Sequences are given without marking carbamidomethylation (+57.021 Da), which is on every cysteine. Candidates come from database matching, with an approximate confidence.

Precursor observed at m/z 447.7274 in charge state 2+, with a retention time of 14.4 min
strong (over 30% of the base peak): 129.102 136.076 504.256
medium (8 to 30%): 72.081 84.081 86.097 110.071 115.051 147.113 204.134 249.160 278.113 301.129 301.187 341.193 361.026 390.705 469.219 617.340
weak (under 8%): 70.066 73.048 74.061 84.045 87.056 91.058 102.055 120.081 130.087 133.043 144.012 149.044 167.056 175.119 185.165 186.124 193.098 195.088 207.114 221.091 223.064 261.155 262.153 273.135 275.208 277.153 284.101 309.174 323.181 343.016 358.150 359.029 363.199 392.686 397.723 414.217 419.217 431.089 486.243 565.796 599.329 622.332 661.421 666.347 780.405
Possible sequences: {"GGYIYHGK": "99%"}
Modified residues: none; Chemical formula: C42H59N11O11; Calculated mass: 893.4396 Da; Precursor mass error: +0.8 ppm; Share of listed intensity explained: 71%; Bond coverage: 7 of 7; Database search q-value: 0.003; Neutral mass: 893.440 Da; Stretches of unproven order: none
Fragment ions: 147.11 [y1 +K]; 204.13 [y2 +G]; 341.19 [y3 +H]; 504.26 [y4 +Y]; 617.34 [y5 +I]; 309.17 [y5^2+]; 780.41 [y6 +Y]; 390.71 [y6^2+]; 419.22 [y7^2+ +G]; 115.05 [b2 +GG]; 278.11 [b3 +Y]; 129.10 [y1-18]; 130.09 [y1-17]; 186.12 [y2-18]; 323.18 [y3-18]; 486.24 [y4-18]; 87.06 [a2]; 193.10 [int GY-28]; 195.09 [int HG]; 221.09 [int GY]; 249.16 [int YI-28]; 273.14 [int YH-28]; 277.15 [int YI]; 301.13 [int YH]; 358.15 [int YHG]; 84.08 [imm K-17]; 86.10 [imm L/I]; 110.07 [imm H]; 136.08 [imm Y]

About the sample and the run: Proteins were cut into peptides with trypsin.